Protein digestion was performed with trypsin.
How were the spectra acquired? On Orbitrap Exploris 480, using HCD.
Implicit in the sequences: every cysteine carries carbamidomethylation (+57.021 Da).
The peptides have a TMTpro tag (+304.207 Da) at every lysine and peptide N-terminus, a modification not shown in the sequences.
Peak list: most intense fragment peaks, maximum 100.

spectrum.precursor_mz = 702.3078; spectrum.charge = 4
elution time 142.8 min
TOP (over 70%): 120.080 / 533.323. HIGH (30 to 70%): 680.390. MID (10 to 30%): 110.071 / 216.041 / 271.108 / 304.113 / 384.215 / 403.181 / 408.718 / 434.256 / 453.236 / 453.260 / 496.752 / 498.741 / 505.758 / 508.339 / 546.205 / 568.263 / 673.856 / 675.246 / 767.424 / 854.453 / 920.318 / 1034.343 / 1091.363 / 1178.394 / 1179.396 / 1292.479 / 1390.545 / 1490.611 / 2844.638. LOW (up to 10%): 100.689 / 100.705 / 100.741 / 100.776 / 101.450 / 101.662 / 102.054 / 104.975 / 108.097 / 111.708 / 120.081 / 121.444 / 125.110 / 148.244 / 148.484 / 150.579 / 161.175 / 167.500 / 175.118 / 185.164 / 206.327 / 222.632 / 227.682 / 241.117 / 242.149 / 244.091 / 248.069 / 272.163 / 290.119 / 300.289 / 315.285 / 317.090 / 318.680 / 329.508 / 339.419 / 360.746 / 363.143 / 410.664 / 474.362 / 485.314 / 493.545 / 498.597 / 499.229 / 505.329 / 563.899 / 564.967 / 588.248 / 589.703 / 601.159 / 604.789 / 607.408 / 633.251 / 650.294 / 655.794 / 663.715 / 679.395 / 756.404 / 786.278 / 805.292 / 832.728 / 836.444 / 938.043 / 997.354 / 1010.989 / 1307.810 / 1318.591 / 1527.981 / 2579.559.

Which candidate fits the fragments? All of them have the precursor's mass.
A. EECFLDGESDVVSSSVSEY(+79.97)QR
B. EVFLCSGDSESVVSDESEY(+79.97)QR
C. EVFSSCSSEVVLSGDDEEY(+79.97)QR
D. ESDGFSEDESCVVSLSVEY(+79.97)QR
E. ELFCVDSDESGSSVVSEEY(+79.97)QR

EVFSSCSSEVVLSGDDEEY(+79.97)QR, listed as C. Number of matched b and y ions: 4 for A, 6 for B, 13 for C, 4 for D and 5 for E.

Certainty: 0.99
Identified fragments:
ion	m/z
y1 +R	175.118
y3 +Y(+79.97)Q	546.205
y4 +E	675.246
y7 +DDE	1034.343
y8 +G	1091.363
y9 +S	1178.394
y9++	589.703
y11 +VL	1390.545
b1 +E	434.256
b2 +V	533.323
b3 +F	680.390
b4 +S	767.424
b5 +S	854.453
y5-H2O	786.278
b5-H2O	836.444
a2	505.329
SSE internal	304.113
SSEV internal	403.181
imm E	102.054
imm F	120.081
imm Y(ph)	216.041
y9 isotope	1179.396